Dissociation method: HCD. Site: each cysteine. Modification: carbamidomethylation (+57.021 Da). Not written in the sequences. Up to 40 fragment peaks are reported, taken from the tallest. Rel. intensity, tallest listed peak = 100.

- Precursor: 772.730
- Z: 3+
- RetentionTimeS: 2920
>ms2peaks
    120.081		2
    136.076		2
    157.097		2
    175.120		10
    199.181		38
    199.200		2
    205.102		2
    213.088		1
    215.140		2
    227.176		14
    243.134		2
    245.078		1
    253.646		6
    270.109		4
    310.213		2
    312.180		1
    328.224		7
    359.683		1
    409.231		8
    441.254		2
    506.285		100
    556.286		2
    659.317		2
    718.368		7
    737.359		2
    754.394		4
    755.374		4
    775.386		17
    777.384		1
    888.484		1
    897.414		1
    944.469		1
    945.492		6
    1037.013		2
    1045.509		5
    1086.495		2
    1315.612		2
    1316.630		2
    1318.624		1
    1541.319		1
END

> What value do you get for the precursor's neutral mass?
Using (m/z − 1.00728) × 3, the mass is 2315.168 Da.

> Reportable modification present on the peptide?
Negative.

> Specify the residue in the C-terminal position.
Arginine (R)

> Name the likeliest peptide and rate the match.
LLTMNAQLLEDEGLGPDPPHR
Confidence in the match: confident, 99%

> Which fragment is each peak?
{"y1": 175.120, "a2": 199.181, "int(PD)": 213.088, "int(LT)": 215.140, "b2": 227.176, "int(LE)": 243.134, "int(ED)": 245.078, "y4++": 253.646, "int(GPD)": 270.109, "b3-H2O": 310.213, "y2": 312.180, "b3": 328.224, "y6++": 359.683, "y3": 409.231, "b4-H2O": 441.254, "y4": 506.285, "b5-NH3": 556.286, "y6": 718.368, "b7-H2O": 754.394, "b7-NH3": 755.374, "y7": 775.386, "y8": 888.484, "y9": 945.492, "y19++": 1045.509, "y12": 1318.624}

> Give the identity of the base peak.
What appears at m/z 506.285 is y4, namely the last 4 residues (PPHR), charge 1+.

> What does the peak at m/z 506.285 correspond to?
At m/z 506.285: y4, corresponding to the last 4 residues (PPHR), charge 1+.

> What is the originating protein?
Disabled homolog 2-interacting protein (DAB2IP, Q5VWQ8), residues 1006 to 1026.

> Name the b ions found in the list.
b2 and b3.